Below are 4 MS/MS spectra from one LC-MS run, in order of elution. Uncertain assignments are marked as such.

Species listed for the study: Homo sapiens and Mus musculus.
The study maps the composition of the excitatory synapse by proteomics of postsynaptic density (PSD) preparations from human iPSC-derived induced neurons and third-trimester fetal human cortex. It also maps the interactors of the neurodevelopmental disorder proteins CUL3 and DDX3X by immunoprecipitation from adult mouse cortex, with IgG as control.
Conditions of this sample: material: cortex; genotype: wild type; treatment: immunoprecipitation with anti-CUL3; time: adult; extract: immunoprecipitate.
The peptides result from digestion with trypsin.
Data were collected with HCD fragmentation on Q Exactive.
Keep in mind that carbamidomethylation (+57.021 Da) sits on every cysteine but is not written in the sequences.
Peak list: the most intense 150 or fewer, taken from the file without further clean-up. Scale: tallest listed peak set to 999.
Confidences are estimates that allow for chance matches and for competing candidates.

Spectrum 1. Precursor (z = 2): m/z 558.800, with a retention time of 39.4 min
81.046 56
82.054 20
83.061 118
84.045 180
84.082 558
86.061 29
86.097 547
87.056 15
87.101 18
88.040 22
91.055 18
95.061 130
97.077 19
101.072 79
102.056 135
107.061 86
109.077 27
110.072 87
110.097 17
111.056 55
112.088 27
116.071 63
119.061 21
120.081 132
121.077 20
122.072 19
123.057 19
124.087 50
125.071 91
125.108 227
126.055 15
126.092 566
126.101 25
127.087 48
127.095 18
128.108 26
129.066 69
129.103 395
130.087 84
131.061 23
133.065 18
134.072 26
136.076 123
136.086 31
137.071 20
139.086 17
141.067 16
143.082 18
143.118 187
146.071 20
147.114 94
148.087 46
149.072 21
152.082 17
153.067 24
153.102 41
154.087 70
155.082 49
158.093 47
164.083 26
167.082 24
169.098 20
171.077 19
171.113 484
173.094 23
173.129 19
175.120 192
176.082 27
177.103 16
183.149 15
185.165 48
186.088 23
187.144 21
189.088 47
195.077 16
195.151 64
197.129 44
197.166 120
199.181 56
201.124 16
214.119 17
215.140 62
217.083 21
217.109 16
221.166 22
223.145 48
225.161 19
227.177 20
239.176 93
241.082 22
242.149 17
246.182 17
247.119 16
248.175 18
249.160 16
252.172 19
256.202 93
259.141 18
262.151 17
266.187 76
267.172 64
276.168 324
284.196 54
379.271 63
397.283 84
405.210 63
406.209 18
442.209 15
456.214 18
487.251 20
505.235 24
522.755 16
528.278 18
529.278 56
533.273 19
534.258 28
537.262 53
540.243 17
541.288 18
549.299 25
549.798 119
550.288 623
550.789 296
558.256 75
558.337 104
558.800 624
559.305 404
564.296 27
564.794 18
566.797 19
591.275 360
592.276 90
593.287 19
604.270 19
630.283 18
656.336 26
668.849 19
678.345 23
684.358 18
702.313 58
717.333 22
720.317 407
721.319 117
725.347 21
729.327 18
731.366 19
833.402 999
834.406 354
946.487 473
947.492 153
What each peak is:
175.120 y1 +R
276.168 y2 +T
405.210 y3 +E
534.258 y4 +E
591.275 y5 +G
720.317 y6 +E
833.402 y7 +L
946.487 y8 +L
171.113 b1 +(ac)-K
284.196 b2 +L
397.283 b3 +L
158.093 y1-NH3
259.141 y2-NH3
702.313 y6-H2O
266.187 b2-H2O
267.172 b2-NH3
379.271 b3-H2O
143.118 a1
256.202 a2
549.798 precursor-H2O++
550.288 precursor-NH3++
558.800 precursor++
199.181 LL-CO internal
227.177 LL internal
84.045 Imm-E-H2O
84.082 Imm-K-NH3
86.097 Imm-L/I
102.056 Imm-E
112.088 Imm-R-NH3
87.101 Imm-L/I 13C
550.789 precursor-NH3++ 13C
559.305 precursor++ 13C
592.276 y5 13C
721.319 y6 13C
834.406 y7 13C
947.492 y8 13C
Top candidate: (ac)-KLLEGEETR
ID confidence: strong, 90%
Share of listed intensity explained: 62%; Order not fixed by the main ion series: none

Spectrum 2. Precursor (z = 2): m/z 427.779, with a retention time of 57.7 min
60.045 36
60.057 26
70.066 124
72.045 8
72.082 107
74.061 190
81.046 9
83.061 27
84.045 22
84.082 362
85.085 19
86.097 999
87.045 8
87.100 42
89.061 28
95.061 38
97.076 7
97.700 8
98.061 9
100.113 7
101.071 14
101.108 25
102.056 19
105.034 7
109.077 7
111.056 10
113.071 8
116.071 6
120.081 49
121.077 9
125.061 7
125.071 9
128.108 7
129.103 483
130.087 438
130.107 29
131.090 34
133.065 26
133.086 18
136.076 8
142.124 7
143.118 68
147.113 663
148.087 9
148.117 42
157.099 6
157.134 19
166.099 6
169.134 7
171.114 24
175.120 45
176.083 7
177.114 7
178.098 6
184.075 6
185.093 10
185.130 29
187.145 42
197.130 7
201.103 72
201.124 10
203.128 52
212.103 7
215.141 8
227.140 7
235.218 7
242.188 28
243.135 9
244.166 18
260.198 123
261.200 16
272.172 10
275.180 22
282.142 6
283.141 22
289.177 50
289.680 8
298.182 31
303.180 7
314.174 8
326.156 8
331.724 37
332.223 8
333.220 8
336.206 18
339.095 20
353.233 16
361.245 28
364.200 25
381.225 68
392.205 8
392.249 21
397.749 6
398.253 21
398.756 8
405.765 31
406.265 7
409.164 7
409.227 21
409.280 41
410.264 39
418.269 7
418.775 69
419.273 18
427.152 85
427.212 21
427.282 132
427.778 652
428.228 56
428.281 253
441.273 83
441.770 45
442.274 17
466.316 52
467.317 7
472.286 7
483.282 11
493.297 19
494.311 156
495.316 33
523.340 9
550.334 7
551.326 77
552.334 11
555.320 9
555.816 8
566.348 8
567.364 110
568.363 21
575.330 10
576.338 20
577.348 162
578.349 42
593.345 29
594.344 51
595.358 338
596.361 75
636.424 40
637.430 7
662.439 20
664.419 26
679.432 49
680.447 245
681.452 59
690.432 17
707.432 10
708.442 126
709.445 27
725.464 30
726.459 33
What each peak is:
147.113 y1 +K
260.198 y2 +L
361.245 y3 +T
494.311 b4
595.358 b5 +T
298.182 b5++
708.442 b6 +L
129.103 y1-H2O
130.087 y1-NH3
242.188 y2-H2O
441.273 y4-NH3
577.348 b5-H2O
289.177 b5-H2O++
690.432 b6-H2O
466.316 a4
567.364 a5
680.447 a6
418.775 precursor-H2O++
427.778 precursor++
187.145 TL-CO internal
197.130 TL-H2O internal
215.141 TL internal
70.066 Imm-P
72.082 Imm-V
74.061 Imm-T
84.082 Imm-K-NH3
86.097 Imm-L/I
101.108 Imm-K
85.085 Imm-K-NH3 13C
87.100 Imm-L/I 13C
130.107 y1-H2O 13C
131.090 y1-NH3 13C
148.117 y1 13C
261.200 y2 13C
289.680 b5-H2O++ 13C
419.273 precursor-H2O++ 13C
428.281 precursor++ 13C
442.274 y4-NH3 13C
467.317 a4 13C
495.316 b4 13C
568.363 a5 13C
578.349 b5-H2O 13C
596.361 b5 13C
681.452 a6 13C
709.445 b6 13C
Top candidate: (fo)-VRLPTLK
ID confidence: moderate, 75%
Runners-up: another sequence or form (very weak, 25%)

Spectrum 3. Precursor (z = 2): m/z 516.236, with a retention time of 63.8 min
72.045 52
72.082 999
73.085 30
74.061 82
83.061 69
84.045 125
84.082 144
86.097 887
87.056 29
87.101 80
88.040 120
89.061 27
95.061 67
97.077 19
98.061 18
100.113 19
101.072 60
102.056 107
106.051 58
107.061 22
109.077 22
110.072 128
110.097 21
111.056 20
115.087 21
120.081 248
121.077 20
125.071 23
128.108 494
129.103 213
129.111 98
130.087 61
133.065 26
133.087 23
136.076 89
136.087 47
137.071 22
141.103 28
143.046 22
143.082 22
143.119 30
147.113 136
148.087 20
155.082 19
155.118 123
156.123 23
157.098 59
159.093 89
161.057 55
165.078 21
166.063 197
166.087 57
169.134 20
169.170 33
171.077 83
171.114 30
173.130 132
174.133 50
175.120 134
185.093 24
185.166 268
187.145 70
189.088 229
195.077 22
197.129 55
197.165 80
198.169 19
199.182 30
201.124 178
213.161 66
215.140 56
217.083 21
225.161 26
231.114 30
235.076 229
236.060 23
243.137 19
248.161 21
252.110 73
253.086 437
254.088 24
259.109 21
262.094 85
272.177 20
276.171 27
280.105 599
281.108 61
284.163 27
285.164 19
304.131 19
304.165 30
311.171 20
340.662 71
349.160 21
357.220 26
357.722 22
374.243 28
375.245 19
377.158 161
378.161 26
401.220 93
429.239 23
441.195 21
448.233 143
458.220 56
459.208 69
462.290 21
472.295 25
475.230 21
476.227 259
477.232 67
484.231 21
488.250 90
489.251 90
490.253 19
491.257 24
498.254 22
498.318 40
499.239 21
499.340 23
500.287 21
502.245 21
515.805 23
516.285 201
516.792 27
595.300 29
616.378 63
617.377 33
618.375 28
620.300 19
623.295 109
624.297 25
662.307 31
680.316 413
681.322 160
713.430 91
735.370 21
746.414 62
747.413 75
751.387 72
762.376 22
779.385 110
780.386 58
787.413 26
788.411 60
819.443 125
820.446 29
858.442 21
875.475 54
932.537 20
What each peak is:
106.051 y1 +S
253.086 y2 +M(ox)
166.063 b1 +(fo)-H
280.105 b2 +N
377.158 b3 +P
476.227 b4 +V
623.295 b5 +F
680.316 b6 +G
340.662 b6++
779.385 b7 +V
88.040 y1-H2O
189.088 y2-CH4SO
235.076 y2-H2O
262.094 b2-H2O
458.220 b4-H2O
662.307 b6-H2O
252.110 a2
349.160 a3
448.233 a4
595.300 a5
751.387 a7
129.103 GV-CO internal
157.098 GV internal
169.134 PV-CO internal
197.129 PV internal
304.165 VFG internal
311.171 NPV internal
401.220 PVFG internal
500.287 PVFGV internal
72.082 Imm-V
87.056 Imm-N
110.072 Imm-H
120.081 Imm-F
73.085 Imm-V 13C
254.088 y2 13C
281.108 b2 13C
378.161 b3 13C
477.232 b4 13C
624.297 b5 13C
681.322 b6 13C
780.386 b7 13C
Top candidate: (fo)-HNPVFGVM(ox)S
ID confidence: strong, 90%
Share of listed intensity explained: 47%; Order not fixed by the main ion series: none

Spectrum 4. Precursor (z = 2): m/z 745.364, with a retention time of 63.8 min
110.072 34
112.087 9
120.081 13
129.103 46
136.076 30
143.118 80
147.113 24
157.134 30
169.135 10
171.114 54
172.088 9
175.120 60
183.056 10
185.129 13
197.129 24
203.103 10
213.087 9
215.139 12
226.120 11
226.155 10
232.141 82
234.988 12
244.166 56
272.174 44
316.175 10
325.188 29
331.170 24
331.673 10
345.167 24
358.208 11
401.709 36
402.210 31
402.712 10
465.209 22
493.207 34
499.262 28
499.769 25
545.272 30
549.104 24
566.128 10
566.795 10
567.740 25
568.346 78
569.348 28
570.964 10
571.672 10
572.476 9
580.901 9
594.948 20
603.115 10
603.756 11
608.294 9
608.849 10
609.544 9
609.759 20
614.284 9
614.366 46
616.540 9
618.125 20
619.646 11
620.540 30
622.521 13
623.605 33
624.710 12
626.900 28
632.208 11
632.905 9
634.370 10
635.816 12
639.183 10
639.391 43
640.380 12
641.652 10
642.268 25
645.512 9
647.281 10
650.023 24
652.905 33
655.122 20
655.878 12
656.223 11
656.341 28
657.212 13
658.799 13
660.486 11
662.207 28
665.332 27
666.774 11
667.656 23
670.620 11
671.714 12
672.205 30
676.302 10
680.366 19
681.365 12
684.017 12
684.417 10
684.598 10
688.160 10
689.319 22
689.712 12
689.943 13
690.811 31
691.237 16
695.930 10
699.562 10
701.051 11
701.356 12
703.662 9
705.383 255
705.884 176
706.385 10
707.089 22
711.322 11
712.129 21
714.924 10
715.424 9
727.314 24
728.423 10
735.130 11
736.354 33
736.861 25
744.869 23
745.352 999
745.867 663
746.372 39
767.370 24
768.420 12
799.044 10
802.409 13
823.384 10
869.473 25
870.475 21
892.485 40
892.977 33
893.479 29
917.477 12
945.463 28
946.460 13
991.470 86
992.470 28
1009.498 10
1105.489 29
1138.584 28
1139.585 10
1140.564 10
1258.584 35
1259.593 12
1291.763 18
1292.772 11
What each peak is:
175.120 y1 +R
232.141 y2 +G
545.272 y5 +PSE
676.302 y6 +M
823.384 y7 +F
991.470 y9 +PA
499.262 b4
945.463 b8
1258.584 b11 +PSE
736.354 precursor-H2O++
112.087 Imm-R-NH3
120.081 Imm-F
736.861 precursor-H2O++ 13C
946.460 b8 13C
992.470 y9 13C
1259.593 b11 13C
Top candidate: (fo)-LSNRPAFMPSEGR
ID confidence: weak, 50%
Runners-up: LS(fo)NRPAFMPSEGR (very weak, 30%); another sequence or form (very weak, 20%)
Positional isomers that this scan does not fully resolve.